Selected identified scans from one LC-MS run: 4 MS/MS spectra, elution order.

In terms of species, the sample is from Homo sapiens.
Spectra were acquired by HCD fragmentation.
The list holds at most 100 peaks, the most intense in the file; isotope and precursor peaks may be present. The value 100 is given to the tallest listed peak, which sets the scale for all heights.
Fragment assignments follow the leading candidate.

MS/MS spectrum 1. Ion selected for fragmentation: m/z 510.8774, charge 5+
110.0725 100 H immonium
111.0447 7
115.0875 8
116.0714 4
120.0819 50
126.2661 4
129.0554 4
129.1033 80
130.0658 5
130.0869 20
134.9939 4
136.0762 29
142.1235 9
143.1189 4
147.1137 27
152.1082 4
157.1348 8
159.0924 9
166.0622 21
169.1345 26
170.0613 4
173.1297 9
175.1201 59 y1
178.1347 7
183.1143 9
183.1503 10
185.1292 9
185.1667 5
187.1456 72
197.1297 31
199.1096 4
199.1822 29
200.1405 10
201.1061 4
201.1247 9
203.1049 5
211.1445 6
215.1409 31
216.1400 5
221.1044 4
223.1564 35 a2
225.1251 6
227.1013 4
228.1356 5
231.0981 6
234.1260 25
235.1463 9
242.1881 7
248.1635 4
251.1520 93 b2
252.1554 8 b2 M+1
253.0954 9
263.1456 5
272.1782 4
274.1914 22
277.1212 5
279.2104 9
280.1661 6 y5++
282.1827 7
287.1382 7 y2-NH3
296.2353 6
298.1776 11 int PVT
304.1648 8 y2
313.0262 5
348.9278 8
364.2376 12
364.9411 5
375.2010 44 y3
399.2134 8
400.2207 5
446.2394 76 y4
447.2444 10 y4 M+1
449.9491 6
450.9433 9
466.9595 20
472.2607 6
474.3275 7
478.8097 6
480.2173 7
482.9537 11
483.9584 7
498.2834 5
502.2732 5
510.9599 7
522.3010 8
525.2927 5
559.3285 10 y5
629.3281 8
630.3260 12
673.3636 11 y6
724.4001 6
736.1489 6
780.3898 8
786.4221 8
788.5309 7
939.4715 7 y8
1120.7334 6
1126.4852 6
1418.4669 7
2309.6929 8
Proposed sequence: HLKPVTLLTEQDHVEHNLAAER (probable, 85%)
Molecular formula: C111H180N34O35 | Matched intensity: 34% | Order not shown by the fragments: H1-L2, K3-V14, E15-H16

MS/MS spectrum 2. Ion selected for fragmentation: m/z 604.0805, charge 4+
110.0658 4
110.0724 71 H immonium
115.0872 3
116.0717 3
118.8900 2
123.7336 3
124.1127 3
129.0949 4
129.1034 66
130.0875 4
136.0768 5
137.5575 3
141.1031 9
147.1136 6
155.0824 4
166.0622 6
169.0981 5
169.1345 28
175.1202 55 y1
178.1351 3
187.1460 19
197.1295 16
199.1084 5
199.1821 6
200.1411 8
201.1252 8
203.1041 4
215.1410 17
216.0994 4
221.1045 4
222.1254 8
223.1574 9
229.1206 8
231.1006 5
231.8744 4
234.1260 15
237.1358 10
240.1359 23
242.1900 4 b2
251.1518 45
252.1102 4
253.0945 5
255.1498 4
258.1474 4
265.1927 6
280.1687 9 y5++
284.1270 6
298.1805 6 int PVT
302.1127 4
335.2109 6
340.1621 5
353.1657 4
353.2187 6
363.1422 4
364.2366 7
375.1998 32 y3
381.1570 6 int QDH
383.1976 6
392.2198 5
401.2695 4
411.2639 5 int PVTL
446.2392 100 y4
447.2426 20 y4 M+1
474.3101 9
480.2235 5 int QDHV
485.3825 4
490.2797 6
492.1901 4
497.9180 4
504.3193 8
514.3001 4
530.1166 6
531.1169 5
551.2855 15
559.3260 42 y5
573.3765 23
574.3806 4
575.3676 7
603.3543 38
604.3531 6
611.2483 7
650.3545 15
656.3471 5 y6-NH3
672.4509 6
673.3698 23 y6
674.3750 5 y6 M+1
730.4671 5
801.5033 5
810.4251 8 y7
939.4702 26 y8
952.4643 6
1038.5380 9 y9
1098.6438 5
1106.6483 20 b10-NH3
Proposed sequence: LKPVTLLTEQDHVEHNLAAER (probable, 90%)
Molecular formula: C105H173N31O34 | Matched intensity: 41% | Order not shown by the fragments: L1-K2, P3-H12, A19-E20

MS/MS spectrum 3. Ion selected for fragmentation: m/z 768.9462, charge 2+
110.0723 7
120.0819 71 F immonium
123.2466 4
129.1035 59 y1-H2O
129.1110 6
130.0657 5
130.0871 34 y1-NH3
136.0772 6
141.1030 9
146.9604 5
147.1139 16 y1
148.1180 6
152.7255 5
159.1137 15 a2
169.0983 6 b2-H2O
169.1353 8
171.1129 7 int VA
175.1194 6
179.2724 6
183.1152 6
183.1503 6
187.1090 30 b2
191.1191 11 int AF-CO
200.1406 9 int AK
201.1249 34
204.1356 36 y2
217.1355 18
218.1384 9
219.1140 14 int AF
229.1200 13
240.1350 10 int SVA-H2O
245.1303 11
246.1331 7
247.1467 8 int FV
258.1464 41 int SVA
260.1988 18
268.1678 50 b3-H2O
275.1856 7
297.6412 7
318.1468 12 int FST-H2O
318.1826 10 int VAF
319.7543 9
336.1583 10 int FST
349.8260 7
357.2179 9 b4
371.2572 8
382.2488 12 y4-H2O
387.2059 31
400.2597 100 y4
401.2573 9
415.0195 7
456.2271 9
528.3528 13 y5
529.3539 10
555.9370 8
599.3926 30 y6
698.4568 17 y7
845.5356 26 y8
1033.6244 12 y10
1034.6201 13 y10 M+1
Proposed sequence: VSVAFSTFVAKPVGK (confident, 99%)
Molecular formula: C73H117N17O19 | Matched intensity: 69% | Order not shown by the fragments: V1-S2, V3-A4, S6-T7, P12-V13

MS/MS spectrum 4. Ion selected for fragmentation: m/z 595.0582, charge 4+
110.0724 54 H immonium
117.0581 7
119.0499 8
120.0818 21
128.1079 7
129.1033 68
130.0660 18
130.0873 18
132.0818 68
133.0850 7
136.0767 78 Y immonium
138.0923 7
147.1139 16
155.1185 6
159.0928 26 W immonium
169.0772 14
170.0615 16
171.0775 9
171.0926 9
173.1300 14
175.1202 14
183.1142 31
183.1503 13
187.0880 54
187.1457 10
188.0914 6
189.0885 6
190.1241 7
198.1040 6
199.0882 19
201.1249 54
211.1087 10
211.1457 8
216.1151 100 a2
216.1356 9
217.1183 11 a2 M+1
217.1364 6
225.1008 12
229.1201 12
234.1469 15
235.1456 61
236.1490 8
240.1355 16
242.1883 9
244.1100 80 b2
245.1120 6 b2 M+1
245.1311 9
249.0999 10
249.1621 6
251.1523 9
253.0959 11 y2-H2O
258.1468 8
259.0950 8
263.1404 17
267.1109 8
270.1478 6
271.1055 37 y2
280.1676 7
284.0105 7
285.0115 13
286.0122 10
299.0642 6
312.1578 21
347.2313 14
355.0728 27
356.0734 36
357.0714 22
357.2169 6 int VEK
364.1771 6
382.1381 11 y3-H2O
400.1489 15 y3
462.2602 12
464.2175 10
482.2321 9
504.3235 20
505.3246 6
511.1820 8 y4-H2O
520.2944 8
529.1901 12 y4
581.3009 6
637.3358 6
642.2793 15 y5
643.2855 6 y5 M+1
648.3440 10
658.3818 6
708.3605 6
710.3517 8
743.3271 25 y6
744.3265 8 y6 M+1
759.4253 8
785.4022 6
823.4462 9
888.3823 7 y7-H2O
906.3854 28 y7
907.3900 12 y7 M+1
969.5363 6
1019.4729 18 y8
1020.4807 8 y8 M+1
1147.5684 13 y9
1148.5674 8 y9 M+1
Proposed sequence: GWEVTSTVEKIKIYTLEEHD (confident, 98%)
Molecular formula: C107H165N25O36 | Matched intensity: 36% | Order not shown by the fragments: G1-W2, E3-I11, H19-D20